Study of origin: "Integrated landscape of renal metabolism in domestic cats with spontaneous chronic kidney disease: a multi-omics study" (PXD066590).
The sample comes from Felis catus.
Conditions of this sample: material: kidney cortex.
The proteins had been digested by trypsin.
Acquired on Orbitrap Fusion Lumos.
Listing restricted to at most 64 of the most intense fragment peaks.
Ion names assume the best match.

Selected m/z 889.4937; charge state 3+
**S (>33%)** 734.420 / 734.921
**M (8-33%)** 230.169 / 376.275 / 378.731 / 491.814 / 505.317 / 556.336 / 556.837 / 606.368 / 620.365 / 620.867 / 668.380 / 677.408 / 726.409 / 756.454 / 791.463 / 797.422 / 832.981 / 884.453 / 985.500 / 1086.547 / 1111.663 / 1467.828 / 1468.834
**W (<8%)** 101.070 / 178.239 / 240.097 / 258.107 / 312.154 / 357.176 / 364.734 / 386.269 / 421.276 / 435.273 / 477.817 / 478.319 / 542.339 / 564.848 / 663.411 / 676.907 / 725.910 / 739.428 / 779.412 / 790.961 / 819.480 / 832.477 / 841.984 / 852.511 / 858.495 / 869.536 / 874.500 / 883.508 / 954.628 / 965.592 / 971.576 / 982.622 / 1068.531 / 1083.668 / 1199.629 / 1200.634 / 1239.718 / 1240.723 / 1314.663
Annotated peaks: 101.070 = immonium Q; 230.169 = tag ion; 240.097 = int(QE-H2O); 258.107 = int(QE); 357.176 = int(QLD); 376.275 = y1; 378.731 = b4++; 386.269 = b1; 435.273 = b5++; 491.814 = b6++; 505.317 = y2; 556.336 = b7++; 556.837 = b7++ M+1; 620.365 = b8++; 620.867 = b8++ M+1; 668.380 = y3; 676.907 = b9++; 677.408 = b9++ M+1; 725.910 = b10-NH3++; 734.420 = b10++; 734.921 = b10++ M+1; 739.428 = b4-NH3; 756.454 = b4; 779.412 = y4-H2O; 790.961 = b11++; 791.463 = b11++ M+1; 797.422 = y4; 832.477 = b12-H2O++; 832.981 = b12-H2O++ M+1; 852.511 = b5-NH3; 869.536 = b5; 884.453 = y5; 954.628 = a6; 965.592 = b6-NH3; 982.622 = b6; 985.500 = y6; 1068.531 = y7-H2O; 1083.668 = a7; 1086.547 = y7; 1111.663 = b7; 1199.629 = y8; 1200.634 = y8 M+1; 1239.718 = b8; 1240.723 = b8 M+1; 1314.663 = y9; 1467.828 = b10
Potential peptides: {"[+229.1629]-RIQEIIEQLDITTSEYEK[+229.1629]": "very strong, 99%"}
Calculated monoisotopic mass: 2665.4580 Da
Intensity explained: 88%
Residues whose order the peaks leave open: I2-E4